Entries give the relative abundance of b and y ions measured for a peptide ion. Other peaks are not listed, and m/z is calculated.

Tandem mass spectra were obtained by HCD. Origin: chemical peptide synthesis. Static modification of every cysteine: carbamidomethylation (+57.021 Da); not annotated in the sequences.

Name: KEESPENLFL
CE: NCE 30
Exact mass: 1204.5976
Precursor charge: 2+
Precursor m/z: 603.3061
ProductMz    Height Annotation
   132.10       150      y(1)
   258.14        30      b(2)
   279.17       539      y(2)
   286.14        10    b(5)++
   350.66        50    b(6)++
   387.19        50      b(3)
   407.68       170    b(7)++
   464.22       180    b(8)++
   474.22       100      b(4)
   537.76        30    b(9)++
   571.27        20      b(5)
   700.31       160      b(6)
   732.39        20      y(6)
   814.36       679      b(7)
   927.44       999      b(8)
  1074.51       120      b(9)

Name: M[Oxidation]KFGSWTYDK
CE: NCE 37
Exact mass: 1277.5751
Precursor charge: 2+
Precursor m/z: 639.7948
ProductMz    Height Annotation
   147.11       644      y(1)
   262.14       999      y(2)
   276.14       601      b(2)
   423.21       279      b(3)
   425.20       795      y(3)
   480.23        32      b(4)
   526.25       677      y(4)
   566.28        54    y(9)++
   567.26        54      b(5)
   712.33       215      y(5)
   753.34        54      b(6)
   799.36       193      y(6)
   854.39        54      b(7)
   856.38       849      y(7)
  1003.45       924      y(8)
  1131.55        97      y(9)

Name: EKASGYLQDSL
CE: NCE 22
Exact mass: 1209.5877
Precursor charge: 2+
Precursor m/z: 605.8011
ProductMz    Height Annotation
   132.10       450      y(1)
   219.13       919      y(2)
   258.14        80      b(2)
   329.18       170      b(3)
   334.16       549      y(3)
   375.20        20    b(7)++
   416.21       220      b(4)
   439.22        80    b(8)++
   462.22       749      y(4)
   473.24        60      b(5)
   496.74       290    b(9)++
   540.25       999   b(10)++
   541.28        20   y(10)++
   575.30       779      y(5)
   636.30       430      b(6)
   738.37        90      y(6)
   749.38       559      b(7)
   795.39       200      y(7)
   877.44       679      b(8)
   882.42       170      y(8)
   953.46       280      y(9)
   992.47       699      b(9)
  1079.50       330     b(10)
  1081.55        20     y(10)

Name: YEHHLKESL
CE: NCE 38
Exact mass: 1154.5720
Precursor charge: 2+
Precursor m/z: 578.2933
ProductMz    Height Annotation
   110.07       999 H immonium
   132.10       390      y(1)
   219.13       450      y(2)
   293.11       120      b(2)
   363.71        90    y(6)++
   404.71        60    b(6)++
   430.17       569      b(3)
   432.24       170    y(7)++
   469.23       100    b(7)++
   476.27       280      y(4)
   512.75        50    b(8)++
   567.23       300      b(4)
   589.36       160      y(5)
   680.32       230      b(5)
   726.41       320      y(6)
   863.47        90      y(7)

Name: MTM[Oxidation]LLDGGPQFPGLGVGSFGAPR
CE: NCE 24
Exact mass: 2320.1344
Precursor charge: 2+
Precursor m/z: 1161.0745
ProductMz    Height Annotation
   175.12        20      y(1)
   272.17       220      y(2)
   343.21        30      y(3)
   380.13        90      b(3)
   400.23       120      y(4)
   493.21       150      b(4)
   547.30        70      y(5)
   606.30       130      b(5)
   634.33        40      y(6)
   691.35       210      y(7)
   721.33       130      b(6)
   743.89        10   y(15)++
   772.40        20   y(16)++
   778.35        30      b(7)
   790.42        50      y(8)
   800.92        20   y(17)++
   835.37       130      b(8)
   847.44       230      y(9)
   914.97        20   y(19)++
   960.53        30     y(10)
   971.51        40   y(20)++
  1017.55        40     y(11)
  1045.03        20   y(21)++
  1060.48        90     b(10)
  1114.60       999     y(12)
  1207.55       340     b(11)
  1261.67       170     y(13)
  1361.62        10     b(13)
  1474.71        50     b(14)
  1486.78       290     y(15)
  1543.80        90     y(16)
  1600.82       190     y(17)
  1630.80        30     b(16)
  1715.85       180     y(18)
  1828.93        40     y(19)
  1942.02        20     y(20)

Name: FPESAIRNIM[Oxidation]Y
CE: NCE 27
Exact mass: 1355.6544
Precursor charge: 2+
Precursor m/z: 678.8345
ProductMz    Height Annotation
   182.08        90      y(1)
   245.13       220      b(2)
   329.12       250      y(2)
   374.17       150      b(3)
   442.20        20      y(3)
   458.24        30    b(8)++
   461.20        60      b(4)
   532.24        60      b(5)
   588.30       310   b(10)++
   605.30       999   y(10)++
   645.32        30      b(6)
   712.34       180      y(5)
   801.43        40      b(7)
   825.43       200      y(6)
   896.47       180      y(7)
   915.47        70      b(8)
   983.50       509      y(8)
  1028.55       220      b(9)
  1112.54       490      y(9)
  1175.59        40     b(10)
  1209.59       100     y(10)

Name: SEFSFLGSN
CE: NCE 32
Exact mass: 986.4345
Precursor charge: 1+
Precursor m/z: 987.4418
ProductMz    Height Annotation
   133.06       210      y(1)
   217.08       999      b(2)
   220.09       263      y(2)
   277.11       508      y(3)
   390.20       456      y(4)
   451.18       456      b(4)
   537.27       193      y(5)
   598.25       280      b(5)

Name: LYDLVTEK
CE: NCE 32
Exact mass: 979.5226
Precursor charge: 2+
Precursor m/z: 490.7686
ProductMz    Height Annotation
   147.11       120      y(1)
   276.16       140      y(2)
   277.15       110      b(2)
   377.20       619      y(3)
   392.18       260      b(3)
   434.23        60    y(7)++
   476.27       210      y(4)
   589.36       260      y(5)
   704.38       999      y(6)
   705.38       280      b(6)
   867.45       549      y(7)

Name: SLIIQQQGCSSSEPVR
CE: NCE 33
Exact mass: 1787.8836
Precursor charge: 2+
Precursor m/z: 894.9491
ProductMz    Height Annotation
   175.12       160      y(1)
   201.12       769      b(2)
   274.19        10      y(2)
   314.21       999      b(3)
   371.24       589      y(3)
   427.29       160      b(4)
   500.28        90      y(4)
   555.35        50      b(5)
   587.31       110      y(5)
   617.78        20   y(11)++
   674.35       120      y(6)
   681.81        20   y(12)++
   683.41        40      b(6)
   738.35        20   y(13)++
   761.38       200      y(7)
   811.47        20      b(7)
   921.41       120      y(8)
   978.43       559      y(9)
  1106.49       390     y(10)
  1234.55       430     y(11)
  1362.61       370     y(12)
  1475.69       160     y(13)
  1588.77        20     y(14)

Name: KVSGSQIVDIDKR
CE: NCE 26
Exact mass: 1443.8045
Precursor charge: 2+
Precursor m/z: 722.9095
ProductMz    Height Annotation
   175.12       170      y(1)
   228.17        70      b(2)
   303.21       999      y(2)
   315.20        30      b(3)
   372.22        20      b(4)
   418.24        50      y(3)
   459.26        30      b(5)
   531.32       180      y(4)
   565.81        20   y(10)++
   587.31        50      b(6)
   609.33       300   y(11)++
   646.35       100      y(5)
   658.86       150   y(12)++
   700.40        90      b(7)
   745.42       170      y(6)
   799.47        70      b(8)
   858.50       130      y(7)
   914.49       140      b(9)
   986.56        60      y(8)
  1027.58        40     b(10)
  1073.59        40      y(9)
  1130.62        90     y(10)
  1142.61       490     b(11)
  1217.65       360     y(11)
  1316.72        70     y(12)

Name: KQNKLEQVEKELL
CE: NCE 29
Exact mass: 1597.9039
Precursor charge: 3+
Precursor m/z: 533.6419
ProductMz    Height Annotation
   132.10       616      y(1)
   245.19       416      y(2)
   257.16        50      b(2)
   306.70        67    b(5)++
   371.22       300    b(6)++
   374.23        33      y(3)
   429.75        50    y(7)++
   435.25       183    b(7)++
   484.78       133    b(8)++
   499.30       183      b(4)
   502.32       183      y(4)
   549.30       266    b(9)++
   612.38       100      b(5)
   613.35       400   b(10)++
   614.86        33   y(10)++
   631.37       416      y(5)
   671.88       266   y(11)++
   677.87       999   b(11)++
   730.43       333      y(6)
   734.41       583   b(12)++
   735.91       416   y(12)++
   741.43       133      b(6)
   858.49       150      y(7)
   869.48        67      b(7)
   968.55        83      b(8)
   987.54       100      y(8)
  1097.59       117      b(9)
  1100.62        33      y(9)

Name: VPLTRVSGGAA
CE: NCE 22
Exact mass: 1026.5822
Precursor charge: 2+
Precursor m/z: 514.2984
ProductMz    Height Annotation
   161.09        30      y(2)
   197.13        90      b(2)
   275.14        30      y(4)
   310.21        30      b(3)
   362.17        20      y(5)
   411.26        10      b(4)
   416.24        30    y(9)++
   434.26        20    b(9)++
   461.24        10      y(6)
   464.76       999   y(10)++
   469.77       220   b(10)++
   567.36        20      b(5)
   617.34        20      y(7)
   666.43        30      b(6)
   718.38        90      y(8)
   753.46        40      b(7)
   810.48        20      b(8)
   831.47       220      y(9)
   867.50        30      b(9)
   928.52       110     y(10)
   938.54        20     b(10)

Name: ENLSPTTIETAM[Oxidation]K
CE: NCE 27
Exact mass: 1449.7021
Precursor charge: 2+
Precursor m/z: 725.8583
ProductMz    Height Annotation
   147.11        20      y(1)
   244.09       460      b(2)
   294.15        60      y(2)
   357.18       240      b(3)
   365.19        40      y(3)
   444.21       170      b(4)
   466.23       100      y(4)
   504.26       360    y(9)++
   547.77        80   y(10)++
   595.28       130      y(5)
   708.36       130      y(6)
   809.41        90      y(7)
   910.46        60      y(8)
  1007.51       999      y(9)
  1094.54       330     y(10)
  1207.62        70     y(11)

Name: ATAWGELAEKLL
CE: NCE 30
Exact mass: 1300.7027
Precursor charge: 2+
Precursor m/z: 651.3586
ProductMz    Height Annotation
   132.10       130      y(1)
   173.09       320      b(2)
   245.19       260      y(2)
   373.28       310      y(3)
   430.21       230      b(4)
   502.32       170      y(4)
   529.27        70   b(10)++
   529.80       230    y(9)++
   573.36       230      y(5)
   585.81        70   b(11)++
   616.27        80      b(6)
   686.44       260      y(6)
   729.36        80      b(7)
   800.39       100      b(8)
   815.49       180      y(7)
   872.51       999      y(8)
   929.44       260      b(9)
  1057.53       150     b(10)
  1058.59       619      y(9)
  1129.63       290     y(10)
  1170.62        80     b(11)